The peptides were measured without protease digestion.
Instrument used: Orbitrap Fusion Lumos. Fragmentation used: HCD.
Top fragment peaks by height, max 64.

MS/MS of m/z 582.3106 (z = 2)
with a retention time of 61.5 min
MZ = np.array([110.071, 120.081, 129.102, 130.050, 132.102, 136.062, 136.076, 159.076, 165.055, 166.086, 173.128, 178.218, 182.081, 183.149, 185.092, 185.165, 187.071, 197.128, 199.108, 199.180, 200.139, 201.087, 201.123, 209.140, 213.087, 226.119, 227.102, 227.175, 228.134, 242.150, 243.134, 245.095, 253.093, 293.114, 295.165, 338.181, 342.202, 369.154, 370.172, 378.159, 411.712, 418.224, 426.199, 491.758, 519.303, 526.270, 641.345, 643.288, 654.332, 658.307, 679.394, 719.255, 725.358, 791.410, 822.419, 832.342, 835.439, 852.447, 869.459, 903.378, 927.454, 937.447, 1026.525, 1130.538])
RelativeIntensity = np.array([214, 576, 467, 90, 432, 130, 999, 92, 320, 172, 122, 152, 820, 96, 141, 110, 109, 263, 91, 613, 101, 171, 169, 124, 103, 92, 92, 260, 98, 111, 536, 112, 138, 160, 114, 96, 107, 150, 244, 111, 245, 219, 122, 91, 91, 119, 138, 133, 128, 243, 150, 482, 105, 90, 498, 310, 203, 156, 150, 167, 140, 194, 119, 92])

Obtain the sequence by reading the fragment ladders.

For precursor m/z 582.3106 and charge 2+: neutral mass 1162.607 Da.

We read the y series from the C-terminus, starting from water plus a proton (19.018):
y1 182.081: +163.063 = Y
y2 295.165: +113.084 = L/I
y4 526.270: +231.105 = a gap consistent with C + K
y5 654.332: +128.062 = Q
y6 725.358: +71.026 = A
y7 822.419: +97.061 = P
y8 937.447: +115.028 = D
Last y ion to MH+: 226.17 = possibly L/I + L/I

b ions read from the N-terminal end; the starting point is a proton (1.007):
b2 227.175: +226.168 = possibly L/I + L/I
b3 342.202: +115.027 = D
b? 869.459: +527.257 = a gap, not read here
Remaining mass between the last b ion and MH+ - H2O: 276.14 = a gap consistent with L/I + Y

Putting the steps together: [226.168]DPAQ[231.105]LY. This is not a full sequence. L stands for leucine or isoleucine, which have the same mass.

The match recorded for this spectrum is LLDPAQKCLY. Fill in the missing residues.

LL weighs 226.168, for the gap of 226.168.
KC weighs 231.104, for the gap of 231.105.
Whole peptide: calculated 1162.606 Da, measured 1162.607.

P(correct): 99%
Explained peaks:
136.08  imm Y
182.08  y(1)
199.18  a(2)
227.18  b(2)
295.17  y(2)
342.20  b(3)
411.71  y(7)²⁺
526.27  y(4)
641.35  int(PAQKCL)
654.33  y(5)
725.36  y(6)
822.42  y(7)
869.46  b(8)
937.45  y(8)